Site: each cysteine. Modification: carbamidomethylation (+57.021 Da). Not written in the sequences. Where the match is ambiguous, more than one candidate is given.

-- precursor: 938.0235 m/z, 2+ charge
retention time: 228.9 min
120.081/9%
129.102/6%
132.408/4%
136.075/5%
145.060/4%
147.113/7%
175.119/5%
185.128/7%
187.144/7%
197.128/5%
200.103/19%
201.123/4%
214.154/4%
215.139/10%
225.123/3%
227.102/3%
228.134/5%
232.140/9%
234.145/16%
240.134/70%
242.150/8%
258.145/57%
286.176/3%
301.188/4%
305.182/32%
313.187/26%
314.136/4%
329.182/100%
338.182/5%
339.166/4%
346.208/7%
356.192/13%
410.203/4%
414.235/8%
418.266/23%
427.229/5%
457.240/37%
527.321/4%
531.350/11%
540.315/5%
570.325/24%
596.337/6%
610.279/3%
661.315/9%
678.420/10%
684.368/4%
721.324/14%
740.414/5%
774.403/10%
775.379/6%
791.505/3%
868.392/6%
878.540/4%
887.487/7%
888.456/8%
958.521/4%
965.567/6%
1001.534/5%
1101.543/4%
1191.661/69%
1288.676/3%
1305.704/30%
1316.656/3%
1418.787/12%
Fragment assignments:
147.113	y1 +K
234.145	y2 +S
305.182	y3 +A
418.266	y4 +I
531.350	y5 +I
678.420	y6 +F
791.505	y7 +L
878.540	y8 +S
965.567	y9 +S
1191.661	y11 +PE
596.337	y11^2
1305.704	y12 +N
1418.787	y13 +L
145.060	b1 +(carb)-T
258.145	b2 +L
329.182	b3 +A
457.240	b4 +Q
570.325	b5 +L
684.368	b6 +N
129.102	y1-H2O
1288.676	y12-NH3
240.134	b2-H2O
301.188	a3
185.128	int LA
200.103	int AQ
201.123	int SL
214.154	int QL-CO
227.102	int PE
228.134	int LN
242.150	int QL
313.187	int LAQ
314.136	int PES
356.192	int QLN
427.229	int AQLN
661.315	int PESSLF
120.081	immonium F
Sequences that fit:
  (carb)-TLAQLNPESSLFIIASK (fairly confident, 90%)
PTMs: carbamylation on the N-terminus
Molecular formula: C84H139N21O27
Intensity explained: 80%
Bonds covered: 15 of 16
Organism: Homo sapiens

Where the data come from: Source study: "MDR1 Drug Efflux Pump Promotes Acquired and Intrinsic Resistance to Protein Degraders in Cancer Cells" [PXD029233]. The biological source of the sample is Homo sapiens. Recorded for this sample: strain: SUM159; material: cancer cells; resistance: MZ1-resistant; extract: total proteome. Digest: trypsin. MS/MS fragmentation: HCD.